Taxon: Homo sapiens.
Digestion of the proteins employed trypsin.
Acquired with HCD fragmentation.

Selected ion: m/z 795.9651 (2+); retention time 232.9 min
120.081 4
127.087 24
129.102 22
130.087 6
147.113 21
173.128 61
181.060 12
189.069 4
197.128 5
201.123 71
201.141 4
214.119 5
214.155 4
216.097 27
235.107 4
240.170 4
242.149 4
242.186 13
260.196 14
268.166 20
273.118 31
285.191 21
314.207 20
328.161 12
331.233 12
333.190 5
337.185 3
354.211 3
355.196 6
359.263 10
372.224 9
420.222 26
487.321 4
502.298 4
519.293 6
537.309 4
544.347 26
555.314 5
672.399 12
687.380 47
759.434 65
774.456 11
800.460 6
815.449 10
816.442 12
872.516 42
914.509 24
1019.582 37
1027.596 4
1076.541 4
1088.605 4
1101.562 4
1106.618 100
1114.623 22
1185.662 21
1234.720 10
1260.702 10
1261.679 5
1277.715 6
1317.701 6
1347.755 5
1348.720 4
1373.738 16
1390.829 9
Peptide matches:
#1 TVLK(carb)SFLSQGQVLK	98%
Modified residues: carbamylation on K4
Molecular formula: C72H123N19O21
Precursor mass error: +1.0 ppm
Cleavages seen: 12 of 13
Protein: ATP synthase peripheral stalk subunit OSCP, mitochondrial (ATP5PO, P48047)
Protein's organism: Homo sapiens
Residues whose order the peaks leave open: T1-V2
Fragment assignments: 147.113 y1 | 260.196 y2 | 359.263 y3 | 487.321 y4 | 544.347 y5 | 672.399 y6 | 759.434 y7 | 872.516 y8 | 1019.582 y9 | 1106.618 y10 | 1277.715 y11 | 201.123 b2 | 314.207 b3 | 129.102 y1-H2O | 130.087 y1-NH3 | 242.186 y2-H2O | 1088.605 y10-H2O | 1260.702 y11-NH3 | 687.380 y12-NH3++ | 555.314 b5-NH3 | 173.128 a2 | 216.097 internal SQ | 235.107 internal SF | 273.118 internal SQG | 285.191 internal LK(carb) | 354.211 internal LK(carb)S-H2O | 372.224 internal LK(carb)S | 519.293 internal LK(carb)SF | 120.081 Imm-F